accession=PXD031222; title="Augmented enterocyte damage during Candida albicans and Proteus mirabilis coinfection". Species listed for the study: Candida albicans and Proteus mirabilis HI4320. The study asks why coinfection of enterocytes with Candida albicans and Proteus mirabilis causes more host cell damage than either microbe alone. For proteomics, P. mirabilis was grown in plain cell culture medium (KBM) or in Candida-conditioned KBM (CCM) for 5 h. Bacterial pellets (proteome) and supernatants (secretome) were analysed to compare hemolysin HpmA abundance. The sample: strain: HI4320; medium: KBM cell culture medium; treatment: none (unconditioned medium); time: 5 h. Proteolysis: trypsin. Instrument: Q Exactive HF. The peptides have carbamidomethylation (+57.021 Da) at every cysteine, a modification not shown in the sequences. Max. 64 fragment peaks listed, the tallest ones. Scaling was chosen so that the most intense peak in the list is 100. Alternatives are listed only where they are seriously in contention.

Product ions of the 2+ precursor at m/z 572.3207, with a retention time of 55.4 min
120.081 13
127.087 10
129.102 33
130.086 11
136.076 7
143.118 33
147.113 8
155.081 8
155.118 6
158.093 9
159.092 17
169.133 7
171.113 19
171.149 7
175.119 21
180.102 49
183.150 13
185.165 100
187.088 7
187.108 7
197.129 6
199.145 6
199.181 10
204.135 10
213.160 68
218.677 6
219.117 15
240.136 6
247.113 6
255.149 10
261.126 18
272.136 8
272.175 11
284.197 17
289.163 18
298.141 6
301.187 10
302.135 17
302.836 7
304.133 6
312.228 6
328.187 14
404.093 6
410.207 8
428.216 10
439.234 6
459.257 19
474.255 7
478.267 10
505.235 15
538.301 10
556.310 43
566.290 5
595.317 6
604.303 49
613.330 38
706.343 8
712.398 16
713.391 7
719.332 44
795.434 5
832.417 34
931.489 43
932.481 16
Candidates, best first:
1. IVVIDVSENR [99%]
Mods: none | Monoisotopic mass: 1142.6295 Da | Mass error: -2.4 ppm | Share of listed intensity explained: 41% | Taxon: Proteus mirabilis
Fragment annotation: 185.17 a2 | 213.16 b2 | 604.30 y5 | 719.33 y6 | 931.49 y8 | 832.42 y7 | 175.12 y1 | 289.16 y2 | 302.14 internal-DVS | 505.24 y4 | 328.19 internal-VID | 158.09 y1-17 | 272.14 y2-17 | 312.23 b3
Probably co-isolated: GILM(ox)VGPPGTGK (2+), giving 147.11 y1 | 171.11 b2 | 204.14 y2 | 284.20 b3 | 459.26 y5 | 556.31 y6 | 613.33 y7 | 712.40 y8